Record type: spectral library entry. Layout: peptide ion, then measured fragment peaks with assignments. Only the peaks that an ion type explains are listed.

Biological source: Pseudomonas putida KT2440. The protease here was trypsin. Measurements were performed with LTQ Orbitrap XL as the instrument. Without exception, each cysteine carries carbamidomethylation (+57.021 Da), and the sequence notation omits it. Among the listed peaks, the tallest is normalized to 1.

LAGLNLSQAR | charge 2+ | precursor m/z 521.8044
86.097 (1.00) L/I immonium
157.133 (0.30) a2+
175.119 (0.25) y1+
185.128 (0.22) b2+
200.102 (0.04) int(QA)
242.149 (0.24) b3+
461.247 (0.20) y4+
574.328 (0.12) y5+
688.374 (0.33) y6+
858.480 (0.31) y8+
929.513 (0.05) y9+
Confidence: secure, 99%

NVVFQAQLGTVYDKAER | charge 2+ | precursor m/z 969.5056
186.123 (0.44) a2+
214.118 (0.94) b2+
313.187 (0.93) b3+
375.201 (0.13) y3+
503.292 (0.32) y4+
781.375 (0.12) y6+
813.417 (0.24) y14++
862.953 (0.19) y15++
961.004 (0.06) precursor-NH3++
1038.521 (1.00) y9+
1151.600 (0.44) y10+
1279.659 (0.47) y11+
1350.701 (0.71) y12+
1478.750 (0.25) y13+
1625.822 (0.44) y14+
Confidence: secure, 99%